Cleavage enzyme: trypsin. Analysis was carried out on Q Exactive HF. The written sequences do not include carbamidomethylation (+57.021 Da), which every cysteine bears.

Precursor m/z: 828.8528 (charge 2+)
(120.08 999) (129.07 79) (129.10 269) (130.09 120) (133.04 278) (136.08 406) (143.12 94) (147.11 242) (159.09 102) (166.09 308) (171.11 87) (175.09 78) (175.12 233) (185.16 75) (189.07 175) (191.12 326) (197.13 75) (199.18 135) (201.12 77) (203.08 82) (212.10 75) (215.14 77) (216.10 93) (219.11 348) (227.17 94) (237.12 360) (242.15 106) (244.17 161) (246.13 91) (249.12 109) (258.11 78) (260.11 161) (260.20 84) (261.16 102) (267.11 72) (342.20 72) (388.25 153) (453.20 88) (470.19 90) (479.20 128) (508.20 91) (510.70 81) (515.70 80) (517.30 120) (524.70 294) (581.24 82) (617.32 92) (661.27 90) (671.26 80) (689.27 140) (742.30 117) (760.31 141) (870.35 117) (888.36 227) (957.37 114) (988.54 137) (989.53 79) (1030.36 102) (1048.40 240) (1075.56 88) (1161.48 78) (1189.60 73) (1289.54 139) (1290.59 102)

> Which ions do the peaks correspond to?
m/z 120.08: imm(F)
m/z 136.08: imm(Y)
m/z 237.12: y2
m/z 219.11: y2-H2O
m/z 166.09: y1
m/z 524.70: b8++
m/z 133.04: imm(C(cam))
m/z 1048.40: b8
m/z 888.36: b7
m/z 189.07: int GM
m/z 260.11: int QM
m/z 760.31: b6
m/z 689.27: b5
m/z 1289.54: b11
m/z 870.35: b7-H2O
m/z 742.30: b6-H2O
m/z 242.15: int LAG
m/z 508.20: b4-H2O
m/z 203.08: int MA
m/z 581.24: b9++
m/z 671.26: b5-H2O
m/z 515.70: b8-H2O++
m/z 129.07: int AG
m/z 1161.48: b9
m/z 175.09: int MA-CO
m/z 258.11: b2

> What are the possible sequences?
EQMHYAQCLAGMAF (0.99)

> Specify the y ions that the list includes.
y1 and y2.